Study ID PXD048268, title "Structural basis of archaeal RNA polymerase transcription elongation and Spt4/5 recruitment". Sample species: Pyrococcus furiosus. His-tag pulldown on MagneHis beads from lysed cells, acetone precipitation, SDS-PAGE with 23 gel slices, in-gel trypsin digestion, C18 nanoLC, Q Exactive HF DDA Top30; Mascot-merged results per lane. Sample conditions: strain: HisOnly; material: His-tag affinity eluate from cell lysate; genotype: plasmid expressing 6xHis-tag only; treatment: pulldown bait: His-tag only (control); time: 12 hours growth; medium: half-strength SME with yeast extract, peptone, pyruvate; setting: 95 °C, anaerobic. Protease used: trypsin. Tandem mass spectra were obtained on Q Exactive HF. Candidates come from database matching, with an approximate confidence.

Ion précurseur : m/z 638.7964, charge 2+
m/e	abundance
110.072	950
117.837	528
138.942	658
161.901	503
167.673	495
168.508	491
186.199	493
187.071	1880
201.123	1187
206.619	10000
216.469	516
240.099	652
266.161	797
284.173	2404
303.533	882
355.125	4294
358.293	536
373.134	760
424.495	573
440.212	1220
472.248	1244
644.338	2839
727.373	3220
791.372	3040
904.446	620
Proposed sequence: EGADIM[Oxidation]TASTHK, confident, 99%
PTMs: oxidation on M6; Chemical formula: C51H85N15O21S; Calculated mass: 1275.5765 Da; Precursor error: +1.4 ppm; Intensity explained: 56%; Backbone bonds with an ion: 6 of 11; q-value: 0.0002; From protein: Serine hydroxymethyltransferase (glyA, Q8U039); Taxon: Pyrococcus furiosus
Peaks accounted for:
b4-H2O 355.125
y7-CH4SO 727.373
y7 791.372
y6 644.338
y2 284.173
b2 187.071
y4 472.248
immonium H 110.072
y2-H2O 266.161
b4 373.134
b3-H2O 240.099
y8 904.446